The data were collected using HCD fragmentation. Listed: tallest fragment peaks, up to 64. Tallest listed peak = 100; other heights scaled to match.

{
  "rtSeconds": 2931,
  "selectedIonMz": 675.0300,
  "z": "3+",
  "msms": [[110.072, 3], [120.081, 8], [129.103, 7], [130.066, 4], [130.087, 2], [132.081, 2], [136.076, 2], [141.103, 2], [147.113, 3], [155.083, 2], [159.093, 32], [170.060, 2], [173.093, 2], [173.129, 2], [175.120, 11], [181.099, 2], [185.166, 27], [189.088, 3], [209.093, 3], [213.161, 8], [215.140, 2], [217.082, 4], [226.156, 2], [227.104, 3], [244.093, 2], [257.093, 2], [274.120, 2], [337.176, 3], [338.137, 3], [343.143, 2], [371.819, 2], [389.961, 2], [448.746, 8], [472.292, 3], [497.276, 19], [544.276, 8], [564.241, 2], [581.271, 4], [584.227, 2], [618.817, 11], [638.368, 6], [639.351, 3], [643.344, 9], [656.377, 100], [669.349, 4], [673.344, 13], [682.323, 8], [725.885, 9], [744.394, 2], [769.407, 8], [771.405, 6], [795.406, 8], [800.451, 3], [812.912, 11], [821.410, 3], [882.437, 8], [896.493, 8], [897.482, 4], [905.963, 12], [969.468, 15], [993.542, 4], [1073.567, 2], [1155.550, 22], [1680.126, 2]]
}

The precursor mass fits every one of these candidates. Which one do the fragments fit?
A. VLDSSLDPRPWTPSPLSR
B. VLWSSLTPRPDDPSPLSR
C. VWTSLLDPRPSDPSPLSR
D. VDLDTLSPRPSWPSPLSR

Answer: B (VLWSSLTPRPDDPSPLSR).

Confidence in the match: 0.99
Matched peaks: Imm-W at 159.09, y1+ at 175.12, a2+ at 185.17, b2+ at 213.16, int LT at 215.14, int WS at 274.12, y4+ at 472.29, int PRPDD at 581.27, y11++ at 618.82, y6-H2O+ at 638.37, y6-NH3+ at 639.35, y6+ at 656.38, y12++ at 669.35, y13++ at 725.89, y14++ at 769.41, y7+ at 771.41, y16++ at 905.96